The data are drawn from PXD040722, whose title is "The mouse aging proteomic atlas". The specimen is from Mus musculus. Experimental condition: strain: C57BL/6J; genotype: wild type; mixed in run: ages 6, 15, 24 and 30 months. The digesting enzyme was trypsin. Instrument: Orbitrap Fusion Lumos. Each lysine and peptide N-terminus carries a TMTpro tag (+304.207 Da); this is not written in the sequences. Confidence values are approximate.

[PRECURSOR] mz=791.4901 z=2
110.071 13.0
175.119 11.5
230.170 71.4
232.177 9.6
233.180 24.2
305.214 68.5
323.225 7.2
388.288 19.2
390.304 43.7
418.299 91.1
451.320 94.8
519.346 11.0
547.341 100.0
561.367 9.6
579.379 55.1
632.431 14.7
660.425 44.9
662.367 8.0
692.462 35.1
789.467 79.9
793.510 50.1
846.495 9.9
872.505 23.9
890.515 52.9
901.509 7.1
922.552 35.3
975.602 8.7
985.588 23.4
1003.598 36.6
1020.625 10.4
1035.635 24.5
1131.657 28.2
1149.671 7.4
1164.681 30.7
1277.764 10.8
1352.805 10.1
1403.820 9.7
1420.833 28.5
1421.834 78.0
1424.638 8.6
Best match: IEIETLQK
How sure: 0.99
Mods: only the fixed ones
Elemental formula: C59[13C]14H126N12[15N]4O21
Mass error: +1.4 ppm
Matched intensity: 74%
Cleavages seen: 7 of 7
Assignments:
305.214	cleaved tag
390.304	a1
418.299	b1
451.320	y1
519.346	a2
547.341	b2
561.367	y2-H2O
579.379	y2
632.431	a3
660.425	b3
692.462	y3
789.467	b4
793.510	y4
872.505	b5-H2O
890.515	b5
922.552	y5
975.602	a6
985.588	b6-H2O
1003.598	b6
1035.635	y6
1131.657	b7
1164.681	y7